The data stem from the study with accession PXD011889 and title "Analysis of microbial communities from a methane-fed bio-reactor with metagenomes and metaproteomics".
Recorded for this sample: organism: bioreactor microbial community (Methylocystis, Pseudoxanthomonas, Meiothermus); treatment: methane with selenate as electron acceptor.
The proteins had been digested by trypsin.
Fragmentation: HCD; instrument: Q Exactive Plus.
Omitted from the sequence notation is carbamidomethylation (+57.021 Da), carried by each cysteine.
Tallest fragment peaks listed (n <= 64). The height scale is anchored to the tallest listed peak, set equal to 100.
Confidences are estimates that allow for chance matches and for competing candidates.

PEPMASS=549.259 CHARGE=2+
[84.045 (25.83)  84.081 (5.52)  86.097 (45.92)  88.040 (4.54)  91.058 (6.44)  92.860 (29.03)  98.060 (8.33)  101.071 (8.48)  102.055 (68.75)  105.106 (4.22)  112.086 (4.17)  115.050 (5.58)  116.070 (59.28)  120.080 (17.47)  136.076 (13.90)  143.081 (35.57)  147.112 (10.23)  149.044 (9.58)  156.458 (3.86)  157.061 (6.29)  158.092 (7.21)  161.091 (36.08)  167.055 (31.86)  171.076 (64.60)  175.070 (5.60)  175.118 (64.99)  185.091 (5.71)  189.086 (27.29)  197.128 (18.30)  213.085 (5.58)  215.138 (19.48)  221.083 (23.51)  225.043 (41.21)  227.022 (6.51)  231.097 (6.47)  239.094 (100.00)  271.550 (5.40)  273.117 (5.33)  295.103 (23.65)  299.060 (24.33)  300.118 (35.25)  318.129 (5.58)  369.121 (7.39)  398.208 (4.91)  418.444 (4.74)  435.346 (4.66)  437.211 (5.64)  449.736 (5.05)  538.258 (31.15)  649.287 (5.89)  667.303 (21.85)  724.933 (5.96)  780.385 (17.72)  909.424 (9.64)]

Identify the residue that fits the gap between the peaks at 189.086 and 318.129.
Gap of 129.043 observed, consistent with residue mass 129.043 for glutamate (E).

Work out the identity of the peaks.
{"175.118": "y1 +R", "437.211": "y3 +FD", "538.258": "y4 +T", "667.303": "y5 +E", "780.385": "y6 +I", "909.424": "y7 +E", "189.086": "b2 +ST", "318.129": "b3 +E", "158.092": "y1-NH3", "273.117": "y2-NH3", "649.287": "y5-H2O", "171.076": "b2-H2O", "300.118": "b3-H2O", "161.091": "a2", "84.045": "imm E-H2O", "86.097": "imm L/I", "88.040": "imm D", "102.055": "imm E", "112.086": "imm R-NH3", "120.080": "imm F"}

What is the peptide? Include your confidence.
STEIETFDR (firm)

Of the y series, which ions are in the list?
y1, y3, y4, y5, y6 and y7.